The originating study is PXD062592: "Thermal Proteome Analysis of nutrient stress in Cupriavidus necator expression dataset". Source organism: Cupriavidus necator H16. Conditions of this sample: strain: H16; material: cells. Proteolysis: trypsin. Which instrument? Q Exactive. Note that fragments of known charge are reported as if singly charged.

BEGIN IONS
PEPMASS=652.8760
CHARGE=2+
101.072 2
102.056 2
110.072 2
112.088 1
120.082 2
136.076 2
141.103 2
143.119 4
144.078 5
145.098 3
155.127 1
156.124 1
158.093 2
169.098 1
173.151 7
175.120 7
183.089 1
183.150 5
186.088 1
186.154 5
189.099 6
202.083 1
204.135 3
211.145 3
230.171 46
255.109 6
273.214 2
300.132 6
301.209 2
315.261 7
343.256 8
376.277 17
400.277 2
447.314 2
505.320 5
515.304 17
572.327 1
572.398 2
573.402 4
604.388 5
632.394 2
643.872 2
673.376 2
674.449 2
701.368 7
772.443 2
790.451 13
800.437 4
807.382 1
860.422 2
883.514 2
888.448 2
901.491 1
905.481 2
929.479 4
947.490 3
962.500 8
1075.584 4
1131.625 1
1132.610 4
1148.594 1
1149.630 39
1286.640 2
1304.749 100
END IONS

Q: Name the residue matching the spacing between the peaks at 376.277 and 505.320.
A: The distance between the peaks is 129.043, which fits the residue mass of glutamate (E), 129.043.

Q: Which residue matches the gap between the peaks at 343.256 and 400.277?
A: With a residue mass of 57.021, glycine (G) matches the gap of 57.021.

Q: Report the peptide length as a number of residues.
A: Residues: 8.

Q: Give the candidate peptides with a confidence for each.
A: [+229.1629]-LGDGEVEK[+229.1629]
Confidence: 0.99

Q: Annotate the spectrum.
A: 102.056: E immonium, 230.171: intact tag, 315.261: a1, 343.256: b1, 376.277: y1, 400.277: b2, 505.320: y2, 515.304: b3, 572.327: b4, 604.388: y3, 643.872: precursor-H2O(2+), 673.376: a5, 701.368: b5, 772.443: y5-H2O, 790.451: y5, 800.437: b6, 888.448: y6-NH3, 901.491: a7, 905.481: y6, 929.479: b7, 962.500: y7, 1304.749: precursor

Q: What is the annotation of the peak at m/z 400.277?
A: m/z 400.277, ion b2, the first 2 residues (LG), charge 1+.

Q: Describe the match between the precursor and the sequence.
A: m/z (calc) = 652.8767; error = -1.1 ppm.